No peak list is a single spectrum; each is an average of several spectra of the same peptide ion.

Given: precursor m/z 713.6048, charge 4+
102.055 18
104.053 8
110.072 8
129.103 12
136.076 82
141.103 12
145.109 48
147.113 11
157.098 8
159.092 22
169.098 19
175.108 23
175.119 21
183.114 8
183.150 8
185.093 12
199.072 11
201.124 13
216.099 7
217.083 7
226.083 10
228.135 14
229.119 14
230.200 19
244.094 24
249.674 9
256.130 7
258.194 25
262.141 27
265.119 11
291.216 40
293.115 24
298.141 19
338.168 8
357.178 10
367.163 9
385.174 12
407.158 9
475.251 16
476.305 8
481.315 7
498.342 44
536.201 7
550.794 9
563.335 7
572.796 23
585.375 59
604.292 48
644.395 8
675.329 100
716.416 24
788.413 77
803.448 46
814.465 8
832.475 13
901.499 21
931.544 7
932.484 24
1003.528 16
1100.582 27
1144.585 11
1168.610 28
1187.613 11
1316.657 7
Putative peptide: (+144.10)-MAQEALLNEYEVESPAESMSPILR (confidence 0.99)
Formula: C120[13C]3H199N30[15N]O42S2
Calculated monoisotopic mass: 2850.3901 Da
What each peak is:
y1 175.119
y4 498.342
y4 2+ 249.674
y5 585.375
y6 716.416
y7 803.448
y8 932.484
y9 1003.528
y10 1100.582
y10 2+ 550.794
y11 1187.613
y12 1316.657
b3 475.251
b4 604.292
b5 675.329
b6 788.413
b7 901.499
b9 1144.585
y4-NH3 481.315
PA-CO internal 141.103
SP-CO internal 157.098
PA internal 169.098
SP internal 185.093
ES-H2O internal 199.072
EV-CO internal 201.124
NE-CO internal 216.099
ES internal 217.083
NE-H2O internal 226.083
LN internal 228.135
EV internal 229.119
NE internal 244.094
SPA internal 256.130
EY-CO internal 265.119
EY internal 293.115
PAE internal 298.141
LNE internal 357.178
ESPA internal 385.174
NEY internal 407.158
NEYE internal 536.201
E immonium 102.055
M immonium 104.053
Y immonium 136.076
whole tag 145.109

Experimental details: The biological material was derived from Plasmodium falciparum. The fragmentation method was HCD.